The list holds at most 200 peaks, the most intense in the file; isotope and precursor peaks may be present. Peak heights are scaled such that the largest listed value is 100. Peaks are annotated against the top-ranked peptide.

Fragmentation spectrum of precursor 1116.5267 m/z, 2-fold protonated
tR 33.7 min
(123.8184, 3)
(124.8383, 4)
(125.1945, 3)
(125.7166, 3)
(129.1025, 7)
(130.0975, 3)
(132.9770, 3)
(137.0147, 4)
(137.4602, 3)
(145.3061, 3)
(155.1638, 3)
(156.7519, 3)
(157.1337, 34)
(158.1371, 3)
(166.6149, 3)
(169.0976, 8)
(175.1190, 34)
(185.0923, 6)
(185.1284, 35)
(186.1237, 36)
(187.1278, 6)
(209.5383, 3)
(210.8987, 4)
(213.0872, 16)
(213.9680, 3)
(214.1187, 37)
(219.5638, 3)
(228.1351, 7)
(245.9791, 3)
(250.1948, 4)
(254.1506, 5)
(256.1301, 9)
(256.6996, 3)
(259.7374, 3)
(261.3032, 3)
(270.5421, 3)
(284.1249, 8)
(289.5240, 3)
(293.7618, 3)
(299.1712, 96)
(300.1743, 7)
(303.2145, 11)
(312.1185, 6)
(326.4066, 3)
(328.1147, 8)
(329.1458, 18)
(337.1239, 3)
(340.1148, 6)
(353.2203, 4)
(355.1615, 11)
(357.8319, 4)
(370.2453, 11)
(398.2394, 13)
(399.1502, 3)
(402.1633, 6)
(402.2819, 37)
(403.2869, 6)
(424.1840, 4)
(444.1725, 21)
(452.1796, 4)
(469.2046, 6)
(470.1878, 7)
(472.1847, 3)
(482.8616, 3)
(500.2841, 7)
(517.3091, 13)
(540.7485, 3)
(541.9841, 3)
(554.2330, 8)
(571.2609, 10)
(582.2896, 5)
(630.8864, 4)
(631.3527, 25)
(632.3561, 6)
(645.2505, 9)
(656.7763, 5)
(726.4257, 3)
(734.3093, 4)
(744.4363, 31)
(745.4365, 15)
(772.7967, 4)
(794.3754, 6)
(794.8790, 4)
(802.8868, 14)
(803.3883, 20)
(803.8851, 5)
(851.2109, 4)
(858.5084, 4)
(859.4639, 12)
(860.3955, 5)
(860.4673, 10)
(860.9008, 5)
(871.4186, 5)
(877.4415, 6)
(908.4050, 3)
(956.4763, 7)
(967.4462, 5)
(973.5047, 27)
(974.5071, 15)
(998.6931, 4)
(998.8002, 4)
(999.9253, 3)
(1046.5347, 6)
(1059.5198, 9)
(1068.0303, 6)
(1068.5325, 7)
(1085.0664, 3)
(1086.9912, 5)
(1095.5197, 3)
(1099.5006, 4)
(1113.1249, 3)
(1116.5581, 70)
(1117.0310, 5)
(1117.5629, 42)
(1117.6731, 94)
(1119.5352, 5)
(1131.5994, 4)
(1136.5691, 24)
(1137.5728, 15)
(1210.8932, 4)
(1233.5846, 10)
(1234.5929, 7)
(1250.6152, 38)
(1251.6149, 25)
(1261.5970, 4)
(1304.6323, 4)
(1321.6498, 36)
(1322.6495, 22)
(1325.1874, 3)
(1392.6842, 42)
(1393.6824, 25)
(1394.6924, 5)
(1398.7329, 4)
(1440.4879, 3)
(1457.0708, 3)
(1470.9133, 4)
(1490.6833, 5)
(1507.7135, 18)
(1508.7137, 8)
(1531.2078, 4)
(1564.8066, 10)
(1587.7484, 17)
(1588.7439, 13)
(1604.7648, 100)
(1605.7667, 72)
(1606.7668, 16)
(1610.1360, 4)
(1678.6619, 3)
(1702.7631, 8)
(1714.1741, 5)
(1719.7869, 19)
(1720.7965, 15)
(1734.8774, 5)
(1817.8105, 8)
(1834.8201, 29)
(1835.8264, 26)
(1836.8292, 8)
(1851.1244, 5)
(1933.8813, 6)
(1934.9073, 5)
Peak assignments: 175.1190: y1 +R; 303.2145: y2 +K; 402.2819: y3 +V; 517.3091: y4 +D; 631.3527: y5 +N; 744.4363: y6 +I; 859.4639: y7 +D; 973.5047: y8 +N; 1136.5691: y9 +Y; 1250.6152: y10 +N; 1321.6498: y11 +A; 1392.6842: y12 +A; 1507.7135: y13 +D; 1604.7648: y14 +P; 802.8868: y14^2; 1719.7869: y15 +D; 860.3955: y15^2; 1834.8201: y16 +D; 1933.8813: y17 +V; 967.4462: y17^2; 185.1284: b2 +AI; 299.1712: b3 +N; 398.2394: b4 +V; 500.2841: y4-17; 726.4257: y6-18; 956.4763: y8-17; 1119.5352: y9-17; 1233.5846: y10-17; 1304.6323: y11-17; 1490.6833: y13-17; 1587.7484: y14-17; 794.3754: y14-17^2; 1702.7631: y15-17; 157.1337: a2; 370.2453: a4; 185.0923: internal DP-28; 186.1237: internal NV-28; 213.0872: internal DP; 214.1187: internal NV; 228.1351: internal IN; 284.1249: internal PDA; 328.1147: internal DDP; 329.1458: internal NVD; 355.1615: internal PDAA; 399.1502: internal DPDA; 444.1725: internal NVDD; 469.2046: internal PDAAN; 158.1371: a2 M+1; 187.1278: internal NV-28 M+1; 300.1743: b3 M+1; 403.2869: y3 M+1; 632.3561: y5 M+1; 745.4365: y6 M+1; 794.8790: y14-17^2 M+1; 803.3883: y14^2 M+1; 803.8851: y14^2 M+2; 860.4673: y7 M+1; 860.9008: y15^2 M+1; 974.5071: y8 M+1; 1137.5728: y9 M+1; 1234.5929: y10-17 M+1; 1251.6149: y10 M+1; 1322.6495: y11 M+1; 1393.6824: y12 M+1; 1394.6924: y12 M+2; 1508.7137: y13 M+1; 1588.7439: y14-17 M+1; 1605.7667: y14 M+1; 1606.7668: y14 M+2; 1720.7965: y15 M+1; 1835.8264: y16 M+1; 1836.8292: y16 M+2
Leading candidate: AINVDDPDAANYNDINDVKR (near certain, 99%)
Modifications: none; Chemical formula: C93H146N28O36; Monoisotopic mass: 2231.0455 Da; Precursor error: -3.0 ppm; Bond coverage: 18 of 19; Organism: Homo sapiens

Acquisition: Source species: Homo sapiens. Sample details: clinical group: histologically normal; time: adult; material: natural killer cells; extract: basic reversed-phase peptide fractionation; method: basic reversed-phase fractionation, LTQ Orbitrap Elite; fraction: 16. The technique used to fragment the peptides was HCD.